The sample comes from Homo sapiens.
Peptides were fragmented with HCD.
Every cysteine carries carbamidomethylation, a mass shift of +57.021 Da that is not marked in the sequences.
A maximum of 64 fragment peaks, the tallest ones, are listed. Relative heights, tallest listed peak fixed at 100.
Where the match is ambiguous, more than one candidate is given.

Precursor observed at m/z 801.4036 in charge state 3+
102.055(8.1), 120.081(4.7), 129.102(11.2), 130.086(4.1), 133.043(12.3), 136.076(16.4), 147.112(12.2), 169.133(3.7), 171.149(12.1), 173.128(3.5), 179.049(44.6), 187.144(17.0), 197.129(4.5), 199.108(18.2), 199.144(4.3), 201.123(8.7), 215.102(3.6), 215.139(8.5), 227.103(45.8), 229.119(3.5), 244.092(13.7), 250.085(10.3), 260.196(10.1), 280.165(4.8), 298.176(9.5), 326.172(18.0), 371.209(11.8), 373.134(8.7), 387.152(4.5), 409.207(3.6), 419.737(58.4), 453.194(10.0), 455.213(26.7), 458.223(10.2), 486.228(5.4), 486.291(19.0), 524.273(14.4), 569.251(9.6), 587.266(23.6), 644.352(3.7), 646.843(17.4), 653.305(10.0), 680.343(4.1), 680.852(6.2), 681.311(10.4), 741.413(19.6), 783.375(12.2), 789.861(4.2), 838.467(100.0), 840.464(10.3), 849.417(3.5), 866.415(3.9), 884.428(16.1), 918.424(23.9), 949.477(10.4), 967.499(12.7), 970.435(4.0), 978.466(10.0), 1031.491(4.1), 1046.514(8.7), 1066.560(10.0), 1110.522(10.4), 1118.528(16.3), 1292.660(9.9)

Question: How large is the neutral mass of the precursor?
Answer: 2401.189 Da, where the mass equals 3 times (m/z − 1.00728).

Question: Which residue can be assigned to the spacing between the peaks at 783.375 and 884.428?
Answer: The separation is 101.053, consistent with threonine (T) at residue mass 101.048.

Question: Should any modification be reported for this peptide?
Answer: No, there is none to report.

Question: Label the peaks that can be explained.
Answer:
147.112 y1 +K
260.196 y2 +L
486.291 y4 +PE
644.352 y6 +SA
741.413 y7 +P
371.209 y7++
838.467 y8 +P
419.737 y8++
967.499 y9 +E
1066.560 y10 +V
1292.660 y12 +PE
646.843 y12++
215.139 b2 +TL
458.223 b4 +NE
587.266 b5 +E
783.375 b7 +PV
884.428 b8 +T
1110.522 b10 +PE
129.102 y1-H2O
130.086 y1-NH3
197.129 b2-H2O
569.251 b5-H2O
866.415 b8-H2O
187.144 a2
173.128 int(VT-CO)
199.108 int(TP)
201.123 int(VT)
227.103 int(EP)
229.119 int(EV)
244.092 int(NE)
280.165 int(PVT-H2O)
298.176 int(PVT)
326.172 int(EPV)
373.134 int(NEE)
453.194 int(PEPE)
455.213 int(EEPV)
524.273 int(PVTPE)
681.311 int(PEPEVE)
102.055 immonium E

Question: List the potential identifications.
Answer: TLNEEPVTPEPEVEPPSAPELK
Match probability: 99%

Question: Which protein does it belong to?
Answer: Thioredoxin domain-containing protein 5 (TXNDC5, Q8NBS9), residues 167 to 188.